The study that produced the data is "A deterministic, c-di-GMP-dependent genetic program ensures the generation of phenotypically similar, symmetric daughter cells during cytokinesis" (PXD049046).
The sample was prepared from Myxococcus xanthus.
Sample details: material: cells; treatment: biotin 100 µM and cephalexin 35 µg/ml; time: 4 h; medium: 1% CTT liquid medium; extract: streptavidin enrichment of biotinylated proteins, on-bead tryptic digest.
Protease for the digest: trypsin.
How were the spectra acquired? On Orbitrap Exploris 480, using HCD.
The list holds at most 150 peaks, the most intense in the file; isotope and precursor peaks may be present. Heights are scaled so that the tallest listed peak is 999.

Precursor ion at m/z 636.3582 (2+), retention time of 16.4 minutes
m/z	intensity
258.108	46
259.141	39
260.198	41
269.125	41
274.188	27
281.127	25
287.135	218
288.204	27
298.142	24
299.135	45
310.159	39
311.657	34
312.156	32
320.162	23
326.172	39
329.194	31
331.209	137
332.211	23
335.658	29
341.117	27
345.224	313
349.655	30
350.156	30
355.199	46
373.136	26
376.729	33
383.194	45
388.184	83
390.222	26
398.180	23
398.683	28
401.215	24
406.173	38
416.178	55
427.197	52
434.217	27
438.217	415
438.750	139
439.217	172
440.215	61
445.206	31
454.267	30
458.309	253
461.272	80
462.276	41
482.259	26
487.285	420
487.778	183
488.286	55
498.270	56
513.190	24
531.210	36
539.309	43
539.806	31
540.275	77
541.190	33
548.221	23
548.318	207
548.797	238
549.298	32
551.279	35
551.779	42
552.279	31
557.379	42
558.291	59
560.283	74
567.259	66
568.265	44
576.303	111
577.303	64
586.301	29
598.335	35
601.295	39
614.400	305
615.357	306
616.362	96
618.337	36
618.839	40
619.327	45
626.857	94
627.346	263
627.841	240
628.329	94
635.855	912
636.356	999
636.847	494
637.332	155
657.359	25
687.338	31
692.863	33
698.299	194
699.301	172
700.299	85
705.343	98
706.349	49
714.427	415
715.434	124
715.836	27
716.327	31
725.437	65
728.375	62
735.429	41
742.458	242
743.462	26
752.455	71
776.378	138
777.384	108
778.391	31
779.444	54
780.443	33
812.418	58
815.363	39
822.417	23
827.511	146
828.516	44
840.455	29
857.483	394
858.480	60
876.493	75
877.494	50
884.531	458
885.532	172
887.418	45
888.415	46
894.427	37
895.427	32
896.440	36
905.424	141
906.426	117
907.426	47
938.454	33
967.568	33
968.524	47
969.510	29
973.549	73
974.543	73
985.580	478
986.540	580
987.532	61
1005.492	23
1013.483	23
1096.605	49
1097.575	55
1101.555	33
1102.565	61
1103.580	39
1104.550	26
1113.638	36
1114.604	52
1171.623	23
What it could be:
- SAQTGLVQGVGVR (prob. 99%)
PTMs: none
Elemental formula: C53H94N18O18
Precursor mass error: +2.0 ppm
Explained intensity: 31%
Cleavages seen: 8 of 12
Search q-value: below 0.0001
Source protein: Metalloprotease TldD (tldD, A0AAE6KS01)
Peak annotations: 636.356: p++, 985.580: y10+, 884.531: y9+, 714.427: y7+, 615.357: y6+, 627.346: p-H2O++, 287.135: b3+, 548.318: y11-H2O++, 885.532: y9+ iso1, 827.511: y8+, 331.209: y3+, 715.434: y7+ iso1, 616.362: y6+ iso1, 388.184: b4+, 540.275: b6-H2O+, 558.291: b6+, 427.197: b5-H2O+, 1096.605: y11-NH3+, 828.516: y8+ iso1, 269.125: b3-H2O+, 259.141: a3+, 1113.638: y11+, 598.335: y6-NH3+, 967.568: y10-H2O+, 445.206: b5+, 274.188: y2+, 657.359: b7+, 332.211: y3+ iso1
Another precursor seems to contribute: TGQEDQGVIGLR/2 at m/z 636.83, with 288.204: y2+, 345.224: y3+, 416.178: b4+, 458.309: y4+, 557.379: y5+, 614.400: y6+, 742.458: y7+, 857.483: y8+